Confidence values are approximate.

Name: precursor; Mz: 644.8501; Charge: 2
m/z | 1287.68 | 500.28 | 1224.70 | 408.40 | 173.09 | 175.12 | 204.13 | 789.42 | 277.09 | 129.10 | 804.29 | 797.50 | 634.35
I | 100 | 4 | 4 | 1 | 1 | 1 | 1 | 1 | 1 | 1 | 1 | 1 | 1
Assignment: M[Oxidation]ESKVVVPAQGK [fairly confident]
Modified residues: oxidation on M1; Error: -0.0 ppm; Matched intensity: 8%; Bonds covered: 4 of 11; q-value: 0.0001; Protein: Isocitrate dehydrogenase [NADP] (icd, P08200); Species: Escherichia coli; Stretches of unproven order: M1-E2, S3-K4, P8-Q10, G11-K12
Matched peaks:
| m/z | ion |
|---|---|
| 129.10 | y(1)-H2O |
| 204.13 | y(2) |
| 277.09 | b(2) |
| 500.28 | y(5) |
| 789.42 | b(7) |
| 797.50 | y(8) |

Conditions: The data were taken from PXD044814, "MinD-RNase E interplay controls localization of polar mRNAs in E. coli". Sample from Escherichia coli. Minicells purified and lysed; anti-GFP pull-down of MS2-GFP-bound mRNA-protein complexes; on-bead trypsin digestion, C18 stage tips; nano-UPLC (Easy-nLC1000) 240-min gradient on Q Exactive Plus, HCD; MaxQuant/Perseus analysis. The sample: strain: chi1488 (minicell-producing); material: minicells (cell poles); extract: anti-GFP pull-down of MS2-GFP-bound RNA, on-bead tryptic digest. Peptides were produced with trypsin as the protease. The experiment used Q Exactive Plus as its mass spectrometer. Processing: isotope clusters collapsed and converted to charge 1; other peaks left as measured.